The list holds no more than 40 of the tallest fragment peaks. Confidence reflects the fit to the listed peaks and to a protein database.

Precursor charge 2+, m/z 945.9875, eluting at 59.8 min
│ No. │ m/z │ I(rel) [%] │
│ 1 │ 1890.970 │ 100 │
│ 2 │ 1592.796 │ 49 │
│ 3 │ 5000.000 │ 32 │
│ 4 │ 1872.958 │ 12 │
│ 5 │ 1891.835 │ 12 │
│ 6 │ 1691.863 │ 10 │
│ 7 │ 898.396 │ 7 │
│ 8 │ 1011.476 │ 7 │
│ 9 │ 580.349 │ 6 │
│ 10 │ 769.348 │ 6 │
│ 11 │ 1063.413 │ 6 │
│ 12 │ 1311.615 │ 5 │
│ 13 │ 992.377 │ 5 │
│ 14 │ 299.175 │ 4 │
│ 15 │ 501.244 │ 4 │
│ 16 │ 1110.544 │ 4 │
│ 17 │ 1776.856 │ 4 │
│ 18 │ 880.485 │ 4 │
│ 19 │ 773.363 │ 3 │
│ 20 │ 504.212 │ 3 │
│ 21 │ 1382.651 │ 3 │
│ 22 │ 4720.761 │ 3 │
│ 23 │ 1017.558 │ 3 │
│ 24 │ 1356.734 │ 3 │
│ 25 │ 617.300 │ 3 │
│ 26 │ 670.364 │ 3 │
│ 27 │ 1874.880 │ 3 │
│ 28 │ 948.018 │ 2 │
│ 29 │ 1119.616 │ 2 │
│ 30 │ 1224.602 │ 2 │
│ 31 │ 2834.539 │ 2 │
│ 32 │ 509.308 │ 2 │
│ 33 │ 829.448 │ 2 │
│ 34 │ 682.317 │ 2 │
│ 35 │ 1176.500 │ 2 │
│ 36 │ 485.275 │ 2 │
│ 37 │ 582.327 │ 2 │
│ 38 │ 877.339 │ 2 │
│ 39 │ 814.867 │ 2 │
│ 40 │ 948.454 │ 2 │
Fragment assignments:
ion	m/z
y6	682.317
y7 +S	769.348
y8 +E	898.396
y9 +L	1011.476
y10 +V	1110.544
y11 +N	1224.602
y12 +S	1311.615
y13 +A	1382.651
y15 +PL	1592.796
y16 +V	1691.863
b3 +AQV	299.175
b5 +PL	509.308
b6 +A	580.349
b9 +SNV	880.485
int. PLASNV	582.327
Putative peptide: AQVPLASNVLESSSTMTR [weak, 50%] or AQVPLASNVIESSSTMTR [weak, 50%]
Measured neutral mass: 1889.960 Da
Likely co-fragmented peptide: ETIC[Carbamidomethyl]IVLADDTC[Carbamidomethyl]PNDR/2 at m/z 946.43, with y4 501.244, b4 504.212, b5 617.300, b7 829.448, y8 992.377, y9 1063.413, y10 1176.500

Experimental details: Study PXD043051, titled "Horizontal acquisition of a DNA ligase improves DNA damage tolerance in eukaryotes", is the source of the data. Source organism: Adineta vaga. The sample: material: whole animal soluble protein extract. Proteolytic enzyme: trypsin. For these measurements the instrument was timsTOF Pro.